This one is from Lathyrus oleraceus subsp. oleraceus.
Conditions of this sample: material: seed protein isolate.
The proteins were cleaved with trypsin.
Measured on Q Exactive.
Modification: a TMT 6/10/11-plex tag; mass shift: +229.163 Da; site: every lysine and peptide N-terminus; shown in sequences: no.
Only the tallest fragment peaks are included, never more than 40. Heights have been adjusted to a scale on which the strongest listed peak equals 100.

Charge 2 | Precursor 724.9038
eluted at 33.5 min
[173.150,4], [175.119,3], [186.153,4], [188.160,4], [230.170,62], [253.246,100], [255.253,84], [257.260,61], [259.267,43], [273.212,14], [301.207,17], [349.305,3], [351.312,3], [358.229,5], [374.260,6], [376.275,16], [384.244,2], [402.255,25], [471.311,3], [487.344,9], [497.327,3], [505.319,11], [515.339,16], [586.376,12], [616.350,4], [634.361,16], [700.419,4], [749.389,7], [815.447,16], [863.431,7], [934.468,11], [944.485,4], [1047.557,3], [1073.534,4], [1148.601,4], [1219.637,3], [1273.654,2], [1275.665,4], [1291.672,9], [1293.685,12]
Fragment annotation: 376.275: y1, 505.319: y2, 634.361: y3, 749.389: y4, 863.431: y5, 934.468: y6, 1047.557: y7, 1148.601: y8, 301.207: b1, 402.255: b2, 515.339: b3, 586.376: b4, 700.419: b5, 815.447: b6, 944.485: b7, 1073.534: b8, 616.350: y3-H2O, 384.244: b2-H2O, 497.327: b3-H2O, 273.212: a1, 374.260: a2, 487.344: a3, 230.170: cleaved tag
Candidates:
  ATLANDEEK [high, 99%]
Calculated monoisotopic mass: 1447.7924 Da
Error: +0.4 ppm
Matched intensity: 44%
Bonds covered: 8 of 8
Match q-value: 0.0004